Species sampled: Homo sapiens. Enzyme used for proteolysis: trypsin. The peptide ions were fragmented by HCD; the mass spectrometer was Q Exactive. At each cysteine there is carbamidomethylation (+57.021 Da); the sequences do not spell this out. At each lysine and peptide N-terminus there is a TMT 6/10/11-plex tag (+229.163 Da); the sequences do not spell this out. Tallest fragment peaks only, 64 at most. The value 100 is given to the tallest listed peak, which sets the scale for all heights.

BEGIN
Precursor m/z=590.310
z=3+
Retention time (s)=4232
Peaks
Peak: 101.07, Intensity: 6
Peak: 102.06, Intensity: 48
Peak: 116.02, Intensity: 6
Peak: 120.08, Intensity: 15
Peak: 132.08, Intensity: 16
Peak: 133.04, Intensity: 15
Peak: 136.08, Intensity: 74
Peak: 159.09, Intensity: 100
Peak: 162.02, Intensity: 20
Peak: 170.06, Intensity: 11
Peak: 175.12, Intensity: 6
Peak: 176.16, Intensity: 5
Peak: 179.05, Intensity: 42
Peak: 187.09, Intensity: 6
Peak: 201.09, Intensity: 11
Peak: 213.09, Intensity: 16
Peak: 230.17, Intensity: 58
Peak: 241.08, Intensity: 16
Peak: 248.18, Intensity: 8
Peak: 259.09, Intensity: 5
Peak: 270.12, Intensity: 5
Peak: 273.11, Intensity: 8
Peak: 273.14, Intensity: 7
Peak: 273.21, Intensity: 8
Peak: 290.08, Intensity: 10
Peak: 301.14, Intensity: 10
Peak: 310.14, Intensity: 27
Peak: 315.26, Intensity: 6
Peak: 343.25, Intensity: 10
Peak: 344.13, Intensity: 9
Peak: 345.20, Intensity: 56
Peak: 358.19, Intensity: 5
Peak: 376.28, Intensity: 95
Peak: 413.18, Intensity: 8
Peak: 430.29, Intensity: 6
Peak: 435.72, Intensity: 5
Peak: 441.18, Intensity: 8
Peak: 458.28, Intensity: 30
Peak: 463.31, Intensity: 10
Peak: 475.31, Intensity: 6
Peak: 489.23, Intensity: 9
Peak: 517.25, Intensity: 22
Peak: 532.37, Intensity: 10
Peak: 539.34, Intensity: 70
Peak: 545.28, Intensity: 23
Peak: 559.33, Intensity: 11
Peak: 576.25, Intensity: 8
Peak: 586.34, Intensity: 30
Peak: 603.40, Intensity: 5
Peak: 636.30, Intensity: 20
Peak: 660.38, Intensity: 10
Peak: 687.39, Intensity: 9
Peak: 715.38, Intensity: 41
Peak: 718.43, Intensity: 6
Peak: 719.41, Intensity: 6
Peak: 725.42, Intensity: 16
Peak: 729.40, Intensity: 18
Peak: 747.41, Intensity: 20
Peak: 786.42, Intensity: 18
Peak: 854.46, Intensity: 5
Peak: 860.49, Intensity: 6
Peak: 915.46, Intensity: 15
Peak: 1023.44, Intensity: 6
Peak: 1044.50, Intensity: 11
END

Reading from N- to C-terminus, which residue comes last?
That is lysine (K).

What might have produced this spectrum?
N(deam)LQEAEEWYK 99%

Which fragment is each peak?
[(159.09, "Imm-W"), (376.28, "y1"), (136.08, "Imm-Y"), (539.34, "y2"), (230.17, "intact tag"), (345.20, "b1"), (102.06, "Imm-E"), (715.38, "b4"), (586.34, "b3"), (458.28, "b2"), (786.42, "b5"), (241.08, "int. EE-H2O"), (725.42, "y3"), (915.46, "b6"), (1044.50, "b7"), (201.09, "int. EA"), (687.39, "a4"), (430.29, "a2"), (101.07, "Imm-Q"), (854.46, "y4"), (259.09, "int. EE")]

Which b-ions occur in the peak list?
b1, b2, b3, b4, b5, b6 and b7.

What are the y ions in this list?
y1, y2, y3 and y4.

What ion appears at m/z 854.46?
m/z 854.46 = y4; the last 4 residues (EWYK), charge 1+.

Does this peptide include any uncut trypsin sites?
Missed sites: 0.